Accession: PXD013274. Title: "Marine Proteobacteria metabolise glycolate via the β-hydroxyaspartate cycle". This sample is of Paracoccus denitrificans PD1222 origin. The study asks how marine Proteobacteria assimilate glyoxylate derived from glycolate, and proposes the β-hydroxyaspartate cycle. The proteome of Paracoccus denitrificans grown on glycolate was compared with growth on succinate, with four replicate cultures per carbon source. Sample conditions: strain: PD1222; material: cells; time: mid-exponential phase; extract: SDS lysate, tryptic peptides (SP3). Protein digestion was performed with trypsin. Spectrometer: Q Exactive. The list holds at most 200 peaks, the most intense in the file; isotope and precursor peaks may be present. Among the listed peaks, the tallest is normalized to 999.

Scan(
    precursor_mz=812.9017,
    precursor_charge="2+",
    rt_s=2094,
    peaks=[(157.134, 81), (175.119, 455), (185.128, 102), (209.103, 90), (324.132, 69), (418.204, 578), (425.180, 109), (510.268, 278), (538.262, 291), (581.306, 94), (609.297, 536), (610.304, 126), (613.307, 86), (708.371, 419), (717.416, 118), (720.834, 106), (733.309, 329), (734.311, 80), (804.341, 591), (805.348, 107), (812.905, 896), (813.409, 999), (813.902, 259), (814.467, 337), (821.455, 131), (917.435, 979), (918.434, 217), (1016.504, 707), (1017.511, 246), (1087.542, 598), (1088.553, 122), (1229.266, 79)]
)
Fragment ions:
175.119 y1 +R
418.204 y4 +AGD
733.309 y7 +AED
804.341 y8 +A
917.435 y9 +L
1016.504 y10 +V
1087.542 y11 +A
720.834 y14(2+) +TDH
185.128 b2 +LA
538.262 b5 +TDH
609.297 b6 +A
708.371 b7 +V
821.455 b8 +L
157.134 a2
510.268 a5
581.306 a6
812.905 p(2+)
209.103 int. HA
324.132 int. DHA
425.180 int. ATDH
610.304 b6 M+1
734.311 y7 M+1
805.348 y8 M+1
813.409 p(2+) M+1
918.434 y9 M+1
1017.511 y10 M+1
1088.553 y11 M+1
Match: LATDHAVLAAEDAGDR
Assignment confidence: 99%
PTMs: none; Chemical formula: C67H109N21O26; Backbone bonds with an ion: 8 of 15; Species: Paracoccus denitrificans; Neutral mass: 1623.789 Da; Residues the ladder does not order: L1-A2, T3-H5, A10-D12, A13-D15